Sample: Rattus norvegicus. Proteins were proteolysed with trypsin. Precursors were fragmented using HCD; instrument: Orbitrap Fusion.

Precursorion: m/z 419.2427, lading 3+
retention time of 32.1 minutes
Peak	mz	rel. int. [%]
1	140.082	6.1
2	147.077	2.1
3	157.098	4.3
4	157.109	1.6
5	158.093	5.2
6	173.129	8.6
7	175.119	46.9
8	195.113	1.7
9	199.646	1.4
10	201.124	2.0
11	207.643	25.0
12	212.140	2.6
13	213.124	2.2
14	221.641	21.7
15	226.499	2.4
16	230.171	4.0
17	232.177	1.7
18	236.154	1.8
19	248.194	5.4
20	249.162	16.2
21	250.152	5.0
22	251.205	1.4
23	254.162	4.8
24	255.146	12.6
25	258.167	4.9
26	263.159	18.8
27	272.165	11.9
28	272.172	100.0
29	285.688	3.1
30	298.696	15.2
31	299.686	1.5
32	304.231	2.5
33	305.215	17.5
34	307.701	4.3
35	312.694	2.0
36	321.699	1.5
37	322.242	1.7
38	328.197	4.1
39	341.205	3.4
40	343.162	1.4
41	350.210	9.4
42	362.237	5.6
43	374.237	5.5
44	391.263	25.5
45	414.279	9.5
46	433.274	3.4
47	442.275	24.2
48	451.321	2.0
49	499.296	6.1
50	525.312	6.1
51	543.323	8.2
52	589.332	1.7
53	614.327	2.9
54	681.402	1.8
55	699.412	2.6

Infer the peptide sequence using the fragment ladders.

The precursor has m/z 419.2427 and charge 3+, which gives a neutral mass of 1254.706 Da.

Stepping through the y ions from the C-terminus, beginning from water plus a proton (19.018):
y1 175.119: +156.101 = R
y2 272.172: +97.053 = P
y 614.327: +342.155 = a gap that this step does not resolve
Step from the final y ion to the whole peptide (MH+): 641.39 = a gap that this step does not resolve

b series (read from the N-terminus; start 1.007, a proton):
b1 442.275: +441.268 = H with the terminal +304.21
b2 543.323: +101.048 = T
b 699.412: +156.089 = a gap, perhaps R, or G + V

Between the cleavages of b 543.323 and y 614.327, by the precursor mass: 99.07 = V
Between the cleavages of b 699.412 and y 614.327, by the precursor mass: 57.02 = G
Between the cleavages of b 699.412 and y 272.172, by the precursor mass: 285.14 = a gap, perhaps E + R, or V + W

That gives (tmtpro)-HTVG<285.14>PR; these steps do not settle the rest.

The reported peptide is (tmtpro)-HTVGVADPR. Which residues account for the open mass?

VAD weighs 285.132, for the gap of 285.14.
The peptide's calculated mass is 1254.701 Da.

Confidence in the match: probable, 95%
Fragment annotation:
272.172 → y2
175.119 → y1
442.275 → b1
221.641 → b1++
263.159 → b2-H2O++
305.215 → intact tag
255.146 → y2-NH3
272.165 → b2++
414.279 → a1
350.210 → b4++
173.129 → int. TV-CO
543.323 → b2
525.312 → b2-H2O
158.093 → y1-NH3
254.162 → y2-H2O
157.098 → int. VG
341.205 → b4-H2O++
614.327 → y6
699.412 → b4
312.694 → b3-H2O++
201.124 → int. TV
681.402 → b4-H2O
157.109 → y1-H2O
321.699 → b3++
343.162 → int. GVAD